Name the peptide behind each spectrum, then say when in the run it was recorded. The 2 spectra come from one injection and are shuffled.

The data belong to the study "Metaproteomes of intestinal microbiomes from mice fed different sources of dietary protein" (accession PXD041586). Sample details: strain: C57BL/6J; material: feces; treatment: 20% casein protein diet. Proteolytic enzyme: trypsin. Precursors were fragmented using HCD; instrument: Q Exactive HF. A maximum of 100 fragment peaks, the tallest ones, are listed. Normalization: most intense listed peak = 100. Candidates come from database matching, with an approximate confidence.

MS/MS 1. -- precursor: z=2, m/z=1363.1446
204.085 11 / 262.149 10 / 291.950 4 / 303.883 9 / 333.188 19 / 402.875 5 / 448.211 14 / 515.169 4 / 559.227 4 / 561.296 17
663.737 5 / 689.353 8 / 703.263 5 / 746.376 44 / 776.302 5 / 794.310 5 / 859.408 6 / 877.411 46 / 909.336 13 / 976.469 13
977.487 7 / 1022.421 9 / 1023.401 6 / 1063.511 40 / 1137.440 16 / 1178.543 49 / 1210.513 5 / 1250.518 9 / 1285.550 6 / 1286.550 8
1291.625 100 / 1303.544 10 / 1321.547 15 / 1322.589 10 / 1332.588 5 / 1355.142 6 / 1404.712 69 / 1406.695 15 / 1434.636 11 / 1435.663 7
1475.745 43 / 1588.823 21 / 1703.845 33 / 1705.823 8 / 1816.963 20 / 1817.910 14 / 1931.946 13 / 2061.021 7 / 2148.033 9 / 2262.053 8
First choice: TSSTSDSQDLDLAILDSVMGQLDASR (high)
Matched peaks: 1291.625 y12; 1404.712 y13; 1178.543 y11; 877.411 y8; 746.376 y7; 1475.745 y14; 1063.511 y10; 1703.845 y16; 1588.823 y15; 1816.963 y17; 333.188 y3; 561.296 y5; 1137.440 b11; 1321.547 b13; 448.211 y4; 909.336 b9; 1931.946 y18; 976.469 y9; 1434.636 b14; 262.149 y2; 1303.544 b13-H2O; 1250.518 b12; 1022.421 b10; 689.353 y6; 2262.053 y21; 859.408 y8-H2O; 794.310 b8; 776.302 b8-H2O
RT: 122.3 min

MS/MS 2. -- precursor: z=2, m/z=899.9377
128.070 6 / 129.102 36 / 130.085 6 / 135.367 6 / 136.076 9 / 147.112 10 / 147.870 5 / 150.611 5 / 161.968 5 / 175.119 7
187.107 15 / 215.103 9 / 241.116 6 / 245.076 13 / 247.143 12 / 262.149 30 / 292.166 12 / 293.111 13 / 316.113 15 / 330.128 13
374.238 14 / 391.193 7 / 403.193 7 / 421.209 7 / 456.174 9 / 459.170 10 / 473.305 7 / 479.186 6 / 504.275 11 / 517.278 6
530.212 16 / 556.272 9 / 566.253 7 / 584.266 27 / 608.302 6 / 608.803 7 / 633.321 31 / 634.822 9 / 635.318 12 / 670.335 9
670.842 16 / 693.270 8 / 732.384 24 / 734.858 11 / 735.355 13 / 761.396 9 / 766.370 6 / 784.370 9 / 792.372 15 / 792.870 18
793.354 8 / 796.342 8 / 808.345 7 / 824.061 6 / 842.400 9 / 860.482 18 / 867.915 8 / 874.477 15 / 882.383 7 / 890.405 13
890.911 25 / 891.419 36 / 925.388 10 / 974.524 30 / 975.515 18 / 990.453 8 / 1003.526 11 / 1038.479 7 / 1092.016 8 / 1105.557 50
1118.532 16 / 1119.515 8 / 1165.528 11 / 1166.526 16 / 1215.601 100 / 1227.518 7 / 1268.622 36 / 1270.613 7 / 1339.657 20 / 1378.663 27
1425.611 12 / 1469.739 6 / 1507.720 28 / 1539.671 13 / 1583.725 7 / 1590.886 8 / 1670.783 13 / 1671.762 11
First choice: KYEYPDELQC(+57.02)VNLK (high)
Matched peaks: 1215.601 y10; 129.102 y1-H2O; 891.419 prec-NH3++; 1507.720 y12; 584.266 b4; 1378.663 y11; 1166.526 b9; 1118.532 y9; 874.477 y7; 374.238 y3; 1539.671 b12; 1670.783 y13; 292.166 b2; 1425.611 b11; 1003.526 y8; 147.112 y1; 925.388 b7; 761.396 y6; 456.174 int. YEY; 136.076 immonium Y; 556.272 a4; 796.342 b6; 566.253 b4-H2O; 1038.479 b8; 421.209 b3; 473.305 y4; 403.193 b3-H2O; 608.803 y10++ isotope; 608.302 y10++; 130.085 y1-NH3
RT: 63.1 min